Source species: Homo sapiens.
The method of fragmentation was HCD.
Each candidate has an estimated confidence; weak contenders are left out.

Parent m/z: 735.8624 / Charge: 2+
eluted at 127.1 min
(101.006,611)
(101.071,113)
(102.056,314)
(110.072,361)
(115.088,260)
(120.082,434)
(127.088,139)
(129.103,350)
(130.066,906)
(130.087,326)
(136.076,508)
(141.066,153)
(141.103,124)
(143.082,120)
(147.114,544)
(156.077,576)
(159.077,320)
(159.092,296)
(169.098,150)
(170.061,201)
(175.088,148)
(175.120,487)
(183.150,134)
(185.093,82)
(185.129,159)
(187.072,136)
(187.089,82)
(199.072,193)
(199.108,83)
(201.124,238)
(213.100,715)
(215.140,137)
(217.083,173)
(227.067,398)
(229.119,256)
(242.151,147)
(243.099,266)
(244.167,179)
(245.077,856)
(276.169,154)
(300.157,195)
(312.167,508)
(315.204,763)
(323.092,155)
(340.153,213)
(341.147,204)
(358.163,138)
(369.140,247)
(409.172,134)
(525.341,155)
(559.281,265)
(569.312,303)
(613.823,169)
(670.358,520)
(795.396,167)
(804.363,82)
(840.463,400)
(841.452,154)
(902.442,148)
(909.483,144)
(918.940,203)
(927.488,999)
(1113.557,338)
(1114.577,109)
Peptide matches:
1. EDLN[Deamidated]ASGLTGSIVGH - 99%
Modified residues: deamidation on N4
Theoretical neutral mass: 1469.6998 Da
Precursor error: +7.1 ppm
Intensity explained: 39%
Bonds covered: 9 of 14
Source protein: Probable D-lactate dehydrogenase, mitochondrial (LDHD, Q86WU2)
Position in protein: 407-421
Taxon: Homo sapiens
Stretches of unproven order: E1-D2, N4-A5, G7-L8, G10-I12
Assigned peaks: [(156.077, "y1"), (213.100, "y2"), (312.167, "y3"), (569.312, "y6"), (670.358, "y7"), (840.463, "y9"), (927.488, "y10"), (1113.557, "y12"), (613.823, "y13²⁺"), (245.077, "b2"), (358.163, "b3"), (909.483, "y10-H2O"), (227.067, "b2-H2O"), (340.153, "b3-H2O"), (102.056, "a1"), (217.083, "a2"), (300.157, "LN[Deamidated]A internal"), (110.072, "imm(H)")]